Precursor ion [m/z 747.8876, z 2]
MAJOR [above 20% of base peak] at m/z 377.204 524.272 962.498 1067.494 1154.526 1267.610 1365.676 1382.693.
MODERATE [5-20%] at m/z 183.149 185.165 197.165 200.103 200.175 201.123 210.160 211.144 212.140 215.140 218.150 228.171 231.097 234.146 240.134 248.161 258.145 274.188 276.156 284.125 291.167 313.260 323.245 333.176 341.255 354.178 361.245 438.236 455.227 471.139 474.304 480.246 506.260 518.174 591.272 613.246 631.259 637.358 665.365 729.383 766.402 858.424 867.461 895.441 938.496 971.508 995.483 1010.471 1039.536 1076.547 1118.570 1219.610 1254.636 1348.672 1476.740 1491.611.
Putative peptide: KVISGDEEIFTEK [0.99]
Mods: none
Elemental formula: C66H107N15O24
Mass error: -0.5 ppm
Explained intensity: 50%
Backbone bonds with an ion: 11 of 12
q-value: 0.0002
Protein: Midasin (MDN1, Q12019)
Position in protein: 2946-2958
Taxon: Saccharomyces cerevisiae
Order not shown by the fragments: K1-V2
What each peak is: 276.16 y2 | 377.20 y3 | 524.27 y4 | 637.36 y5 | 766.40 y6 | 895.44 y7 | 1010.47 y8 | 1067.49 y9 | 1154.53 y10 | 1267.61 y11 | 228.17 b2 | 341.26 b3 | 729.38 b7 | 858.42 b8 | 971.51 b9 | 1118.57 b10 | 1348.67 b12 | 258.15 y2-H2O | 506.26 y4-H2O | 210.16 b2-H2O | 211.14 b2-NH3 | 323.25 b3-H2O | 200.18 a2 | 313.26 a3 | 201.12 internal-IS | 231.10 internal-TE

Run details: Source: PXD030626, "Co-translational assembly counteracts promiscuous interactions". The sample is from Saccharomyces cerevisiae. The sample: material: affinity pull-down eluate. Protease for the digest: trypsin. MS/MS acquired on Orbitrap Fusion Lumos. Fragment peaks have been charge-reduced to 1+ wherever their charge could be determined.